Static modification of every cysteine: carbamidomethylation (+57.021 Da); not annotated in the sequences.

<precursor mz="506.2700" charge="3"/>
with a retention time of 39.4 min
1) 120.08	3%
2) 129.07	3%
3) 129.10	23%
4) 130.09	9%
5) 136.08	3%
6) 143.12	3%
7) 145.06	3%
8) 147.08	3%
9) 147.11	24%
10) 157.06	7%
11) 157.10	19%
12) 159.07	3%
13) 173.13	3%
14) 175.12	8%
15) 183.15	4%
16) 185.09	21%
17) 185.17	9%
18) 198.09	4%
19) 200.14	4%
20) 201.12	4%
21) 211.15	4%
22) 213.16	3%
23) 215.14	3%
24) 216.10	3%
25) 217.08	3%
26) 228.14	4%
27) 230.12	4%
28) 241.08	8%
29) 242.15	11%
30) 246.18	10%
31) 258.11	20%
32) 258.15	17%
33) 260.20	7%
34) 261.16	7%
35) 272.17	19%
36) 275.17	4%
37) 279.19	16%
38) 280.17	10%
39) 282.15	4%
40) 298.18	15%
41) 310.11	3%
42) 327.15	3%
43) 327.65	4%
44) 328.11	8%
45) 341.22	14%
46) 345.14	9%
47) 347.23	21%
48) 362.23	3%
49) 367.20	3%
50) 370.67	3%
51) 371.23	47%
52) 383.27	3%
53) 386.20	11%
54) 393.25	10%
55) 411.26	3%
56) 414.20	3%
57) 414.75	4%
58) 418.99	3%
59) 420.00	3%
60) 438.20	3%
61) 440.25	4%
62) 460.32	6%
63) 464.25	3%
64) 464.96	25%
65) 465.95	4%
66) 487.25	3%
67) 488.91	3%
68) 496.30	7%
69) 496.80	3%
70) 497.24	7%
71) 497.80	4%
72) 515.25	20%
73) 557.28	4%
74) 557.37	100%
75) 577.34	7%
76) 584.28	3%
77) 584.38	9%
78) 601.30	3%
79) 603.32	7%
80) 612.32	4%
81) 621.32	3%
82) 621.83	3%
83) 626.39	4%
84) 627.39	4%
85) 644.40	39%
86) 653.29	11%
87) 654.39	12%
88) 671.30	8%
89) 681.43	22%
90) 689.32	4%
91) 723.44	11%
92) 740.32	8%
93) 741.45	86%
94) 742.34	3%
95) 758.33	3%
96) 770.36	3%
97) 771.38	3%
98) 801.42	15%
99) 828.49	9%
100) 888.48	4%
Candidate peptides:
1) SGIQESSSPSPLSIK (prob. 0.99)
PTMs: none
Theoretical neutral mass: 1515.7781 Da
Error: +6.7 ppm
Matched intensity: 64%
Protein's organism: Homo sapiens
Precursor neutral mass: 1515.788 Da
Stretches of unproven order: S1-G2
Ion assignments: 557.37 (y5); 741.45 (y7); 371.23 (y7 2+); 644.40 (y6); 147.11 (y1); 129.10 (y1-H2O); 347.23 (y3); 185.09 (internal-SP); 515.25 (b5); 258.11 (internal-QE); 157.10 (internal-SP-CO); 258.15 (b3); 279.19 (y5 2+); 298.18 (internal-SPL); 386.20 (b4); 242.15 (internal-IQ); 723.44 (y7-H2O); 280.17 (internal-SPL-H2O); 828.49 (y8); 345.14 (internal-QES); 130.09 (y1-NH3); 671.30 (b7-H2O); 260.20 (y2); 497.24 (b5-H2O); 460.32 (y4); 626.39 (y6-H2O); 282.15 (internal-PSP); 201.12 (internal-LS); 183.15 (internal-PL-CO); 689.32 (b7); 414.75 (y8 2+); 211.15 (internal-PL); 230.12 (internal-QE-CO); 145.06 (b2); 411.26 (internal-PLSI); 584.28 (b6-H2O); 758.33 (b8-H2O); 217.08 (internal-ES); 173.13 (internal-LS-CO); 621.32 (y12-H2O 2+); 487.25 (a5); 362.23 (y7-H2O 2+)

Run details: Source species: Homo sapiens. The peptide ions were fragmented by HCD.